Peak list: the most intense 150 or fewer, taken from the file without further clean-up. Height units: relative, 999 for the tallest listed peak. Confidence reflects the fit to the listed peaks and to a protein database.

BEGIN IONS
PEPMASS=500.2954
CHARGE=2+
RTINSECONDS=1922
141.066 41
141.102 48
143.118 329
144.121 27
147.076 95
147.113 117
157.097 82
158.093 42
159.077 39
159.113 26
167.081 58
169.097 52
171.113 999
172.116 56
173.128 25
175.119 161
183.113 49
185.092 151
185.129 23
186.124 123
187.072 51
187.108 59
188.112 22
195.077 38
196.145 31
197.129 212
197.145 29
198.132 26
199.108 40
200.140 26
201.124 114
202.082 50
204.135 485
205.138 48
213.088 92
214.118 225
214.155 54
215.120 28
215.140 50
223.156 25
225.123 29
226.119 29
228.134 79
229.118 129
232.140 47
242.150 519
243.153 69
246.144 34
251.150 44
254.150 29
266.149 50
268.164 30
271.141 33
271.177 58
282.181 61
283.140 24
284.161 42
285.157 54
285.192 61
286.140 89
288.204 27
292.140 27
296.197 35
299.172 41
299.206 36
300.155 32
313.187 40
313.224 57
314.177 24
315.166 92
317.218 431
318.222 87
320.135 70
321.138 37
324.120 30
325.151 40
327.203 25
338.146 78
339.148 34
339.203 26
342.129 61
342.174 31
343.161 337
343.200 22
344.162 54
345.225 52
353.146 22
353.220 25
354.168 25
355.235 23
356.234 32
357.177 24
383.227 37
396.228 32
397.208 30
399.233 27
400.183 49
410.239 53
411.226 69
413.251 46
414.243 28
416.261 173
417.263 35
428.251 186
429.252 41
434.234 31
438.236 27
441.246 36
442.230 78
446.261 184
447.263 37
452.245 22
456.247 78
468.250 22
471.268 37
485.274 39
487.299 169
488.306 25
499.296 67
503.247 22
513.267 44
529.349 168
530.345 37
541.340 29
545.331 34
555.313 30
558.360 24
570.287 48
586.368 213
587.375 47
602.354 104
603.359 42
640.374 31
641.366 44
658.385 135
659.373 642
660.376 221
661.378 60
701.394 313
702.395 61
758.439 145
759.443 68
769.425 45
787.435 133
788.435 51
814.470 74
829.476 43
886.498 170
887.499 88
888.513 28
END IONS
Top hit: LGAVGGVEIGK (secure)
Chemical formula: C44H78N12O14
Calculated mass: 998.5760 Da
Error: +0.2 ppm
Bonds covered: 10 of 10
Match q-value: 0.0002
Organism: Madurella mycetomatis
Neutral mass: 998.576 Da
Stretches of unproven order: none
Matched peaks:
y1: 147.11
y2: 204.14
y3: 317.22
y4: 446.26
y5: 545.33
y6: 602.35
y7: 659.37
y8: 758.44
y9: 829.48
y10: 886.50
b2: 171.11
b3: 242.15
y2-H2O: 186.12
y2-NH3: 187.11
y3-H2O: 299.21
y4-H2O: 428.25
y7-H2O: 641.37
a2: 143.12
a3: 214.16
VG internal: 157.10
VE-CO internal: 201.12
VGG internal: 214.12
GAV internal: 228.13
VE internal: 229.12
GAVG internal: 285.16
GVE internal: 286.14
EIG internal: 300.16
VGGV internal: 313.19
GGVE internal: 343.16
a2 13C: 144.12
b2 13C: 172.12
y2 13C: 205.14
VGG internal 13C: 215.12
b3 13C: 243.15
y3 13C: 318.22
GGVE internal 13C: 344.16
y4-H2O 13C: 429.25
y4 13C: 447.26
y6 13C: 603.36
y7 13C: 660.38
y7 13C2: 661.38
y8 13C: 759.44
y10 13C: 887.50

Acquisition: The sample analysed here came from Madurella mycetomatis. Sample conditions: strain: MM55; material: mycelia; treatment: iron limitation; time: 7 days; medium: iron-deplete yeast nitrogen base with glucose and glutamine, pH 6.5; extract: SDS lysate, FASP tryptic digest. The sample was digested using trypsin. The mass spectrometer used was Q Exactive, with HCD as the fragmentation method.